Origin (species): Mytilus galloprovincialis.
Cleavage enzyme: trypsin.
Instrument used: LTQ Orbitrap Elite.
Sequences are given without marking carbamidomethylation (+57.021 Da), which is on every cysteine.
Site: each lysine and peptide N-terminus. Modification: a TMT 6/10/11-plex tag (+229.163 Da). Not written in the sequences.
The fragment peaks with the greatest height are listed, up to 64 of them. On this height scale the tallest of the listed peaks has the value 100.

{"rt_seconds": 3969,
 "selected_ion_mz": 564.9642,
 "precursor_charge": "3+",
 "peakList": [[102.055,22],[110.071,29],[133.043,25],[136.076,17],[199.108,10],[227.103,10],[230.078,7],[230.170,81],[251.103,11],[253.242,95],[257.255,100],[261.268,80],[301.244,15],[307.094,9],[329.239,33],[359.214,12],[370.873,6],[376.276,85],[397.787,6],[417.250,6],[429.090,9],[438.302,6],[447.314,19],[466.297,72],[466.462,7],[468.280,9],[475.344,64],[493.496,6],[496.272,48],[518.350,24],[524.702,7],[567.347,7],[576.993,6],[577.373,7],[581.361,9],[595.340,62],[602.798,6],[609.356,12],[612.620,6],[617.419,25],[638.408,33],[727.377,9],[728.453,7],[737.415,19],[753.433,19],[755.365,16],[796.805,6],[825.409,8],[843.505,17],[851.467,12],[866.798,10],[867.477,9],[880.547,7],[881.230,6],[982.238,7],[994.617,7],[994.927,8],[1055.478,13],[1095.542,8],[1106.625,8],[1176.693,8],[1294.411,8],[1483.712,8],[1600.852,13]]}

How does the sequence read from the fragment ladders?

The precursor at m/z 564.9642 with charge 3+ has a neutral mass of 1691.871 Da.

The y-ion series, read from the C-terminus, with a start of 19.018 (water plus a proton):
y1 376.276: +357.258 = K(+229.16)
y2 475.344: +99.068 = V
y3 638.408: +163.064 = Y
y4 753.433: +115.025 = D
y5 867.477: +114.044 = N
MH+ - last y ion: 825.40 = a gap, left open

In the b series, reading runs from the N-terminus and begins at a proton (1.007):
b1 329.239: +328.232 = V with the terminal +229.16
b2 466.297: +137.058 = H
b3 595.340: +129.043 = E
b4 755.365: +160.025 = C(+57.02)
b(n) 1055.478: +300.113 = tentatively H + Y, or N + W, order unknown
From the last b ion up to MH+ less water: 619.39 = a gap, left open

The complement of y 867.477 lies 71.04 from b 755.365: A

With a calculated mass of 1691.871 Da, VHECANDYVK is the matched peptide.

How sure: near certain, 99%
Annotation: 102.055: Imm-E, 110.071: Imm-H, 133.043: Imm-C(cam), 136.076: Imm-Y, 230.170: intact tag, 301.244: a1, 329.239: b1, 376.276: y1, 438.302: a2, 466.297: b2, 475.344: y2, 567.347: a3, 595.340: b3, 638.408: y3, 727.377: a4, 753.433: y4, 755.365: b4, 867.477: y5, 1055.478: b7